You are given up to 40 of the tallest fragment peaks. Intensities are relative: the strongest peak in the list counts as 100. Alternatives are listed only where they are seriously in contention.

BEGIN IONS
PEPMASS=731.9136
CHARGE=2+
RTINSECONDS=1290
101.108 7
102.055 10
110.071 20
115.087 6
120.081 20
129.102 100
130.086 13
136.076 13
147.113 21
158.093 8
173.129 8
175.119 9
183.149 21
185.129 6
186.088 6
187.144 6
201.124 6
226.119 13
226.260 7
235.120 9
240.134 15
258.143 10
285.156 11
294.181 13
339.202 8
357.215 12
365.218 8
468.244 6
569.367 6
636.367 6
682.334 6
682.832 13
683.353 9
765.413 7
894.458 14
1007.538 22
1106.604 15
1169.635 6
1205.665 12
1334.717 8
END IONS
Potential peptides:
- KEVVLEEGTIAFK (almost certain)
Modifications: none
Elemental formula: C67H111N15O21
Theoretical neutral mass: 1461.8079 Da
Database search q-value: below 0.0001
Explained peaks: 147.113 -> y1; 294.181 -> y2; 365.218 -> y3; 636.367 -> y6; 765.413 -> y7; 894.458 -> y8; 1007.538 -> y9; 1106.604 -> y10; 1205.665 -> y11; 1334.717 -> y12; 258.143 -> b2; 357.215 -> b3; 569.367 -> b5; 1169.635 -> b11; 129.102 -> y1-H2O; 130.086 -> y1-NH3; 240.134 -> b2-H2O; 339.202 -> b3-H2O; 101.108 -> a1; 185.129 -> int. IA; 102.055 -> imm. E; 120.081 -> imm. F

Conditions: Protein digestion was performed with trypsin. Spectrometer: Orbitrap Exploris 480.